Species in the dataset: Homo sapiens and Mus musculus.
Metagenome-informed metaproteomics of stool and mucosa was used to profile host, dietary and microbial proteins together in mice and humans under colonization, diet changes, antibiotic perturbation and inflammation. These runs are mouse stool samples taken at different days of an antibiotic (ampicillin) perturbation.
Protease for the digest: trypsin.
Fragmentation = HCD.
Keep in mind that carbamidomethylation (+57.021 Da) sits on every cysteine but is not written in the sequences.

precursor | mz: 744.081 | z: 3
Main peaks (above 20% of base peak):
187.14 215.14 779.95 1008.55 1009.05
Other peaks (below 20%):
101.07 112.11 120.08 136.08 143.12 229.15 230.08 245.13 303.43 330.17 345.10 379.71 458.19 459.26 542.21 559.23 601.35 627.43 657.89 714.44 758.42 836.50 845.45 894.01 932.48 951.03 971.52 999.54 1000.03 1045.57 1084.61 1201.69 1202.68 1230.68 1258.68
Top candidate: TLDNDIMLIKLSSP[Oxidation]VTLNAR
Confidence: 35%
Close rivals: something unlisted - 65%
Peak identities: 187.14 is a(2)+, 215.14 is b(2)+, 230.08 is int(DN), 330.17 is b(3)+, 345.10 is int(DND), 458.19 is int(LDND), 542.21 is b(5)-NH3+, 559.23 is b(5)+, 601.35 is y(11)++, 657.89 is y(12)++, 714.44 is y(13)++, 779.95 is y(14)++, 836.50 is y(15)++, 894.01 is y(16)++, 951.03 is y(17)++, 999.54 is y(18)-H2O++, 1000.03 is y(18)-NH3++, 1008.55 is y(18)++, 1009.05 is y(18)++ isotope, 1201.69 is y(11)+